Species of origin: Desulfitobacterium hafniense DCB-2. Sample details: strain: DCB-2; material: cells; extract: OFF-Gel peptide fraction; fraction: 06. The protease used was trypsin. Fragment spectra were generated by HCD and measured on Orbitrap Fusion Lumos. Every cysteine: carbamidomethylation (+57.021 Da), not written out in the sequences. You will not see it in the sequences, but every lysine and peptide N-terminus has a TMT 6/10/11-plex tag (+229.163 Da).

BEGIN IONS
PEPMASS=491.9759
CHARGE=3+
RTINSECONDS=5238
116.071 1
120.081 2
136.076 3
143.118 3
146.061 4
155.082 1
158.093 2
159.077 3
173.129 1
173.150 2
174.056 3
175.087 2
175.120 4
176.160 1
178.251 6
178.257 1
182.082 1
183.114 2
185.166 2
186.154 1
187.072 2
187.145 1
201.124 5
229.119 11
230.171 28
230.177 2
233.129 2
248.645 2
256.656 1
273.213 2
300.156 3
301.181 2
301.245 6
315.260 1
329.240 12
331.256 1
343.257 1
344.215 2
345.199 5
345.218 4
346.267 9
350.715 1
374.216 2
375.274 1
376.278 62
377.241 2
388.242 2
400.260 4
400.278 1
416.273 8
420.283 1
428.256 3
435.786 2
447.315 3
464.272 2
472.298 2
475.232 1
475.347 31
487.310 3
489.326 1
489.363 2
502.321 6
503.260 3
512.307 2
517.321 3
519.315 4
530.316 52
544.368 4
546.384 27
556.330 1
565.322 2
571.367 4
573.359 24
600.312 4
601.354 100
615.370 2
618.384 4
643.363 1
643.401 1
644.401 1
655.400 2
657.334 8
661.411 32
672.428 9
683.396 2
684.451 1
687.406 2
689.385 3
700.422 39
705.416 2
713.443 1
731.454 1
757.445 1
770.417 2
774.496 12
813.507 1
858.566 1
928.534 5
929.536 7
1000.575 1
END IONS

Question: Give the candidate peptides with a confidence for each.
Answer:
1. VSNAVIDAVK, high

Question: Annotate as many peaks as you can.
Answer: int. DA-CO 159.077, int. DA 187.072, int. ID-CO 201.124, int. ID 229.119, tag ion 230.171, int. IDA 300.156, a1 301.245, b1 329.240, y1 376.278, b2 416.273, y2 475.347, a3 502.321, b3-H2O 512.307, b3 530.316, y3 546.384, a4 573.359, b4 601.354, y4-H2O 643.401, y4 661.411, a5 672.428, b5-NH3 683.396, b5 700.422, y5 774.496, b6 813.507, b7 928.534

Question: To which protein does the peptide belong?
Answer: Putative cell wall binding repeat 2-containing protein (Dhaf_4483, B8FWI6), residues 293 to 302.

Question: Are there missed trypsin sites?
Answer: Missed cleavages: none.